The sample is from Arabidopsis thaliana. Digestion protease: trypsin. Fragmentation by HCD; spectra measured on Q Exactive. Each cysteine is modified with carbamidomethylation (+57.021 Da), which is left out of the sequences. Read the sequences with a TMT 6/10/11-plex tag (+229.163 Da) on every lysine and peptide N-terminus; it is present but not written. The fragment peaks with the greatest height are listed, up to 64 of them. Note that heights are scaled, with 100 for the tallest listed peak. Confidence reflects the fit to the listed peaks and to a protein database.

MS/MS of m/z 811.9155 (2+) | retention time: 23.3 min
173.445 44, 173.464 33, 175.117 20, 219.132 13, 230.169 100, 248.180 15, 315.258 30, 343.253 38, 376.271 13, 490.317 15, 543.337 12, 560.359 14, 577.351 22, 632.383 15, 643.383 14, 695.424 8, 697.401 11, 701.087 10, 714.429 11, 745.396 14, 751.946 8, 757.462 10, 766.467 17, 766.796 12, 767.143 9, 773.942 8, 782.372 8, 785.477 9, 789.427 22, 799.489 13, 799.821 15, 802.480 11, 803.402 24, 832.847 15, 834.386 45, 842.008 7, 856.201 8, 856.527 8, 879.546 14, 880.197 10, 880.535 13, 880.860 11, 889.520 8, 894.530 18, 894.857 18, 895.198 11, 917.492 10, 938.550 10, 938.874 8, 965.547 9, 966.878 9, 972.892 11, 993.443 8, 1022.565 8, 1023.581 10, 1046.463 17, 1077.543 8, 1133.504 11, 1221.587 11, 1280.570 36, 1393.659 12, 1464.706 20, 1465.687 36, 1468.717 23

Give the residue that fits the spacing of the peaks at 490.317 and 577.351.
Difference 87.034, in line with serine (S) (residue mass 87.032).

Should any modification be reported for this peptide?
No, none.

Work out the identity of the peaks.
175.117 [y1 +R]; 834.386 [y7]; 1046.463 [y9 +PD]; 1133.504 [y10 +S]; 1280.570 [y11 +F]; 343.253 [b1 +I]; 490.317 [b2 +F]; 577.351 [b3 +S]; 789.427 [b5 +PD]; 917.492 [b6 +Q]; 1077.543 [b7 +C]; 1221.587 [b9 +SG]; 315.258 [a1]; 803.402 [parent-17(2+)]; 230.169 [cleaved tag]

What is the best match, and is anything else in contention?
IFSPDQCSGINR
Confidence: fairly confident, 90%

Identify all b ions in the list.
b1, b2, b3, b5, b6, b7 and b9.

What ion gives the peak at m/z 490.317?
You are looking at b2 at m/z 490.317, which corresponds to the first 2 residues (IF), charge 1+.

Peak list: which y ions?
y1, y7, y9, y10 and y11.